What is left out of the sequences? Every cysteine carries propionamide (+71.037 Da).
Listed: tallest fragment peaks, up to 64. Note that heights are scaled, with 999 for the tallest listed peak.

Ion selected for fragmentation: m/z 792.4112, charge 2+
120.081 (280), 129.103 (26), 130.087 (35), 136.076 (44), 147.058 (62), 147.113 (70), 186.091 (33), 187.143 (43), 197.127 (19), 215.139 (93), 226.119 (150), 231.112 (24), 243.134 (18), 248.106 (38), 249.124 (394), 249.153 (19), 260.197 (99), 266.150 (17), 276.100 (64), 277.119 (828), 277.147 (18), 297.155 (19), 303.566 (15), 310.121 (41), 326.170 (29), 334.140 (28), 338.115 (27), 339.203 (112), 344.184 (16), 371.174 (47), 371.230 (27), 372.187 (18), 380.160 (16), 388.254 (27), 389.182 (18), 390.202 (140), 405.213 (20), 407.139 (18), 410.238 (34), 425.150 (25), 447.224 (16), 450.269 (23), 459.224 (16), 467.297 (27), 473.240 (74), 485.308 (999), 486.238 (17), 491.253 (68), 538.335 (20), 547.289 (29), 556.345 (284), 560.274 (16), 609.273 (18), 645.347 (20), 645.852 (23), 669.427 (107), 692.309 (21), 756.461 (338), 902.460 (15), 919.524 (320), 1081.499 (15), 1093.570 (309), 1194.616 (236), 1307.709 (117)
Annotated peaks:
  485.31 y4
  277.12 b2
  249.12 a2
  756.46 y7
  919.52 y8
  1093.57 y9
  556.35 y5
  120.08 imm. F
  1194.62 y10
  226.12 internal-PQ
  390.20 b3
  1307.71 y11
  339.20 internal-PQI
  669.43 y6
  260.20 y2
  215.14 internal-LT
  473.24 b4-H2O
  147.11 y1
  491.25 b4
  276.10 internal-TC
  371.17 internal-LTC-H2O
  136.08 imm. Y
  187.14 internal-LT-CO
  310.12 internal-CY-CO
  248.11 internal-TC-CO
  130.09 y1-NH3
  410.24 internal-LAPQ
  547.29 y9++
  326.17 internal-ELT-H2O
  371.23 y3-NH3
  467.30 y4-H2O
  338.12 internal-CY
  388.25 y3
  129.10 y1-H2O
  425.15 internal-CYS
  645.85 y11-H2O++ isotope
  645.35 y11-H2O++
  297.16 internal-APQ
  197.13 internal-LT-H2O
  389.18 internal-LTC
  243.13 internal-EL
  407.14 internal-CYS-H2O
  344.18 internal-ELT
  1081.50 b9-H2O
Candidate: FELTCYSLAPQIK - 99%
Formula: C73H114N16O21S
Calculated mass: 1582.8065 Da
Error: +0.8 ppm
Bond coverage: 11 of 12
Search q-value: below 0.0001
From protein: Argininosuccinate synthase (ASS1, P14568)
Location: 128-140

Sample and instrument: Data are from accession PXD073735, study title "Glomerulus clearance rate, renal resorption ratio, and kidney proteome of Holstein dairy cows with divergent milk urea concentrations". The sample under study is from Bos taurus. The digest was prepared with trypsin. Data were collected on Q Exactive HF.